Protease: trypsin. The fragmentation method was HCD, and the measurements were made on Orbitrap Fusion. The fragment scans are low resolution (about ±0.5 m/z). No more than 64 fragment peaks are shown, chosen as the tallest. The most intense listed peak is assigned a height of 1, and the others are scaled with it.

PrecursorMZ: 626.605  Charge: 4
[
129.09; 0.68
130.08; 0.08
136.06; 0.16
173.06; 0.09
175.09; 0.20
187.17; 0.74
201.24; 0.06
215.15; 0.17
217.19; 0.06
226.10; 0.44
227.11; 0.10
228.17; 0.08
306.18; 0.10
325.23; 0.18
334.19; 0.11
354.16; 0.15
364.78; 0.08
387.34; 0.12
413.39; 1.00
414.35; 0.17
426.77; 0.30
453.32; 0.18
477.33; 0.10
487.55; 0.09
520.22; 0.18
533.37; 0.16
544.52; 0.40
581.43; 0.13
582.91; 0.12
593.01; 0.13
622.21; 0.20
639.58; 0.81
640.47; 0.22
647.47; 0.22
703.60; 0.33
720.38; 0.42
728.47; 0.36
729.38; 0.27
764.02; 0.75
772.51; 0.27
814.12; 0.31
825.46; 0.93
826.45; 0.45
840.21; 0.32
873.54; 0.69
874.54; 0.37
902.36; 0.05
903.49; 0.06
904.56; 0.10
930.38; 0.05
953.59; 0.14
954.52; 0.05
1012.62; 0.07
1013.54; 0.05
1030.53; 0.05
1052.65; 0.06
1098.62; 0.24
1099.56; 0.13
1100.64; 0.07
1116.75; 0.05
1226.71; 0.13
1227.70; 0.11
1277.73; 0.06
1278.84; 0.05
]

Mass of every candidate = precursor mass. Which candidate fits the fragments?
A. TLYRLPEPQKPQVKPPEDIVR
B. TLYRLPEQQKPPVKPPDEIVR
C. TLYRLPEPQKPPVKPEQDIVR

A
Matched ions (b and y): 22 for A, 16 for B and 13 for C.

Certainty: 99%
Identified fragments:
  175.09 y1
  387.34 y3
  728.47 y6
  364.78 y6(2+)
  825.46 y7
  413.39 y7(2+)
  953.59 y8
  1052.65 y9
  1277.73 y11
  639.58 y11(2+)
  426.77 y11(3+)
  703.60 y12(2+)
  544.52 y14(3+)
  764.02 y19(3+)
  215.15 b2
  647.47 b5
  873.54 b7
  1098.62 b9
  1226.71 b10
  840.21 b14(2+)
  593.01 b15(3+)
  187.17 a2
  622.21 p-H2O(4+)
  136.06 immonium Y
  826.45 y7 M+1
  874.54 b7 M+1
  954.52 y8 M+1
  1099.56 b9 M+1
  1227.70 b10 M+1
  1278.84 y11 M+1